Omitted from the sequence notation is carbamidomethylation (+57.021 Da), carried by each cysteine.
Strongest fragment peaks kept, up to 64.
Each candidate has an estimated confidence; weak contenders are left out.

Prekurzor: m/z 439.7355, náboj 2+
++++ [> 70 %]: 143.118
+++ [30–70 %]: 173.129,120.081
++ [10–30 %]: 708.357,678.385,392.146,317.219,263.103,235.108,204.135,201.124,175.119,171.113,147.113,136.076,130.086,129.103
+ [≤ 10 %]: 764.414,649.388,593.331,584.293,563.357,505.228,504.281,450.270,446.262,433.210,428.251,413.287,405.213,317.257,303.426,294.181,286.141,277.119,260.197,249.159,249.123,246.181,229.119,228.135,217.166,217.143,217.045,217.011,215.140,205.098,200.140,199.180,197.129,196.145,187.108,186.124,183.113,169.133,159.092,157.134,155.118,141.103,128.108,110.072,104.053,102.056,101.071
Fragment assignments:
| m/z | ion |
|---|---|
| 147.11 | y1 +K |
| 204.14 | y2 +G |
| 317.22 | y3 +L |
| 446.26 | y4 +E |
| 593.33 | y5 +F |
| 708.36 | y6 +D |
| 171.11 | b2 +GI |
| 286.14 | b3 +D |
| 433.21 | b4 +F |
| 129.10 | y1-H2O |
| 130.09 | y1-NH3 |
| 186.12 | y2-H2O |
| 187.11 | y2-NH3 |
| 428.25 | y4-H2O |
| 143.12 | a2 |
| 405.21 | a4 |
| 201.12 | int(ID-CO) |
| 229.12 | int(ID) |
| 235.11 | int(DF-CO) |
| 249.12 | int(FE-CO) |
| 263.10 | int(DF) |
| 277.12 | int(FE) |
| 392.15 | int(DFE) |
| 505.23 | int(IDFE) |
| 102.06 | immonium E |
| 120.08 | immonium F |
Ranking:
1. GIDFELGK	99%
PTMs: none; Error: +2.2 ppm; Share of listed intensity explained: 63%; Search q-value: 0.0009; Precursor neutral mass: 877.456 Da

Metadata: The protease used was trypsin. Fragmentation was done with HCD.